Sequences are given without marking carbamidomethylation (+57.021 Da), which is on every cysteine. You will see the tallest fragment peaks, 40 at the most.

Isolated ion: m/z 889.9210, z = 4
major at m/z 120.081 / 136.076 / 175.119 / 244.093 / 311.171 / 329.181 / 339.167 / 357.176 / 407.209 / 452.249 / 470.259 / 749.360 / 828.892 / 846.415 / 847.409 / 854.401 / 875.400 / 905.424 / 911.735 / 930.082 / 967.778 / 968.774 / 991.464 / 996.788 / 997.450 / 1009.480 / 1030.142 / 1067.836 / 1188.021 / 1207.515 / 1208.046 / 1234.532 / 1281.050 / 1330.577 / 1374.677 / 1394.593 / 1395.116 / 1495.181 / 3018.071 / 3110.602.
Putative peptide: ENILVSLGAVGEGFHNYHHTFPFDYSASEYR (prob. 0.90)
Monoisotopic mass: 3555.6484 Da
Mass error: +1.8 ppm
Intensity explained: 45%
Bonds covered: 12 of 30
Source protein: Acyl-CoA desaturase 1 (Scd1, P13516)
Position in protein: 280-310
Stretches of unproven order: E1-N2, G8-A9, G11-E12, G13-F21, P22-D24, Y25-Y30
Explained peaks: 175.12 y1 | 875.40 y7 | 1234.53 y10 | 1188.02 y19²⁺ | 1281.05 y21²⁺ | 1330.58 y22²⁺ | 1394.59 y24²⁺ | 930.08 y24³⁺ | 967.78 y25³⁺ | 996.79 y26³⁺ | 244.09 b2 | 357.18 b3 | 470.26 b4 | 339.17 b3-H2O | 452.25 b4-H2O | 329.18 a3 | 120.08 immonium F | 136.08 immonium Y

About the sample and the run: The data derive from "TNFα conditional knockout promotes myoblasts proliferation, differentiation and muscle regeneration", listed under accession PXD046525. The sample was obtained from Mus musculus. Conditions of this sample: material: primary myoblasts; genotype: floxed control (Tnf flox); time: 2 days differentiation; extract: cytoplasmic protein fraction. enzyme=trypsin. How were the spectra acquired? On Orbitrap Exploris 480, using HCD.